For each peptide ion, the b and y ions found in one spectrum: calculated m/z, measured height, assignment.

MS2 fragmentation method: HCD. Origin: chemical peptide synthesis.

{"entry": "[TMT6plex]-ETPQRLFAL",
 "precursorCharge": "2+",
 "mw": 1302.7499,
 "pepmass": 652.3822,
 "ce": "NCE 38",
 "MZ": [132.1019, 203.1390, 350.2074, 359.2128, 421.2401, 460.2605, 477.7821, 551.3163, 557.3132, 586.8349, 619.3926, 685.3718, 747.4512, 841.4730, 844.5040, 945.5516, 954.5570, 1101.6254],
 "ab": [10, 21, 5, 74, 73, 100, 21, 40, 1, 41, 7, 22, 2, 2, 43, 40, 1, 3],
 "annotation": ["y1", "y2", "y3", "b1", "b5++", "b2", "b6++", "b7++", "b3", "b8++", "y5", "b4", "y6", "b5", "y7", "y8", "b6", "b7"]}

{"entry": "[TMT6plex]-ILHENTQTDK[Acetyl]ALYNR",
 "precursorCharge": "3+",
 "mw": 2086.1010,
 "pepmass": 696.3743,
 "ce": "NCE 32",
 "MZ": [175.1190, 289.1619, 297.2023, 343.2543, 361.7236, 403.7296, 418.7450, 452.2252, 456.3383, 469.2689, 533.2982, 565.3093, 583.8220, 593.3973, 636.3464, 641.3354, 722.4398, 726.3882, 761.9068, 806.4519, 818.4488, 836.4828, 921.4789, 937.5305, 1022.5266, 1065.5890, 1150.5851, 1251.6328, 1281.6637, 1365.6757],
 "ab": [26, 19, 64, 28, 66, 3, 100, 53, 85, 51, 21, 42, 5, 61, 69, 18, 31, 16, 11, 51, 4, 13, 42, 10, 75, 4, 21, 11, 6, 9],
 "annotation": ["y1", "y2", "b3++", "b1", "b4++", "y6++", "b5++", "y3", "b2", "b6++", "b7++", "y4", "b8++", "b3", "y5", "b9++", "b4", "b10++", "b11++", "y6", "b12++", "b5", "y7", "b6", "y8", "b7", "y9", "y10", "b9", "y11"]}

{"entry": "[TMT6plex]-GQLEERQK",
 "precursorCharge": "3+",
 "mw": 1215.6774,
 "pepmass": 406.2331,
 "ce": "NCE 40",
 "MZ": [147.1128, 280.6612, 287.1917, 415.2502, 431.2725, 471.7639, 528.3343, 560.3151, 657.3769, 689.3577],
 "ab": [18, 3, 15, 100, 7, 13, 16, 26, 7, 22],
 "annotation": ["y1", "y4++", "b1", "b2", "y3", "b6++", "b3", "y4", "b4", "y5"]}

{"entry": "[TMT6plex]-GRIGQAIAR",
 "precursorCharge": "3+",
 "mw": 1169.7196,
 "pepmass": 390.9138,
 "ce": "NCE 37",
 "MZ": [175.1190, 215.6423, 222.1500, 246.1561, 278.6920, 287.1917, 307.2028, 359.2401, 371.2321, 406.7506, 430.2773, 442.7749, 443.2928, 463.2927, 558.3358, 613.3983, 615.3573, 728.4413, 741.4569, 812.4940, 925.5781],
 "ab": [100, 1, 23, 37, 1, 10, 7, 33, 37, 55, 65, 3, 2, 22, 16, 17, 68, 26, 11, 14, 2],
 "annotation": ["y1", "y4++", "b2++", "y2", "b3++", "b1", "b4++", "y3", "b5++", "b6++", "y4", "y8++", "b2", "b7++", "y5", "b4", "y6", "y7", "b5", "b6", "b7"]}

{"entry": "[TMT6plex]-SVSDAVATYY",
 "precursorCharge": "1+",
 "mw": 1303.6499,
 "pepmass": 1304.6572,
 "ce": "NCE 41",
 "MZ": [317.2022, 416.2707, 503.3027, 618.3297, 689.3668, 788.4351, 859.4723],
 "ab": [25, 9, 8, 100, 27, 9, 3],
 "annotation": ["b1", "b2", "b3", "b4", "b5", "b6", "b7"]}

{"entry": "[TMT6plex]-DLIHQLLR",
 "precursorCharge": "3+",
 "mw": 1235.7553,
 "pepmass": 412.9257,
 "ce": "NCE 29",
 "MZ": [175.1190, 288.2030, 333.7059, 345.1971, 354.7157, 390.2480, 401.2871, 418.7450, 446.7900, 458.2812, 475.2870, 529.3456, 531.8291, 571.3653, 666.4045, 708.4242, 779.4886],
 "ab": [20, 11, 49, 27, 21, 2, 41, 25, 3, 86, 7, 91, 2, 100, 25, 9, 1],
 "annotation": ["y1", "y2", "y5++", "b1", "b4++", "y6++", "y3", "b5++", "y7++", "b2", "b6++", "y4", "b7++", "b3", "y5", "b4", "y6"]}

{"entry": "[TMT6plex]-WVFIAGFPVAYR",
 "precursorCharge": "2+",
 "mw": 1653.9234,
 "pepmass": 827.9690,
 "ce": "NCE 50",
 "MZ": [175.1190, 338.1823, 409.2194, 416.2495, 508.2878, 515.3179, 605.3406, 662.3864, 752.4090, 775.4704, 809.4304, 846.5075, 880.4676, 903.5290, 993.5516],
 "ab": [53, 10, 8, 100, 4, 60, 12, 47, 2, 16, 2, 7, 2, 11, 1],
 "annotation": ["y1", "y2", "y3", "b1", "y4", "b2", "y5", "b3", "y6", "b4", "y7", "b5", "y8", "b6", "y9"]}